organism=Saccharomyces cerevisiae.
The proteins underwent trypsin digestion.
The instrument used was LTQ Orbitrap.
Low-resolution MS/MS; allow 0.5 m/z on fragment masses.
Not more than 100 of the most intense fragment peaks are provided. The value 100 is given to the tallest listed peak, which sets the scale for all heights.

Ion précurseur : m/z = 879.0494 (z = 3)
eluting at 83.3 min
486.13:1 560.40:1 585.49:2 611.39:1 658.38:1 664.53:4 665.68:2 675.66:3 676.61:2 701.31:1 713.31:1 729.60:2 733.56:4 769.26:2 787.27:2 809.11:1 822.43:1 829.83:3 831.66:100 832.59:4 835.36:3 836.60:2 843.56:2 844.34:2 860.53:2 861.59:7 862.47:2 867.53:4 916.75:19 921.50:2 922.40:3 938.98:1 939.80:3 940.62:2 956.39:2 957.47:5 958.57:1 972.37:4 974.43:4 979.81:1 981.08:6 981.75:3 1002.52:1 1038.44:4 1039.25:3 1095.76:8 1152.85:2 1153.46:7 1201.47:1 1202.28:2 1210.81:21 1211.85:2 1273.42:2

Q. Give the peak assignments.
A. 831.66 [y13^2], 1210.81 [y20^2], 916.75 [y15^2], 1095.76 [y18^2], 861.59 [b8], 981.08 [y16^2], 957.47 [b9-NH3], 974.43 [b9], 733.56 [y11^2], 921.50 [y7], 862.47 [b8+i], 958.57 [b9-NH3+i]

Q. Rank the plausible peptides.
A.
- TNDDNDEGIPVDEYHFC(+57.02)QYLGK(+6.02) (confidence 99%)

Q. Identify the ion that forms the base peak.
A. The signal at m/z 831.66 is annotated y13^2: the last 13 residues (PVDEYHFCQYLGK), charge 2+.

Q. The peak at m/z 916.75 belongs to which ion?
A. m/z 916.75 is assigned as y15^2, that is, the last 15 residues (GIPVDEYHFCQYLGK), charge 2+.

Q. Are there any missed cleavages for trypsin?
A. None were missed.

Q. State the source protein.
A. Glucan 1,3-beta-glucosidase I/II (EXG1, P23776), residues 78 to 99.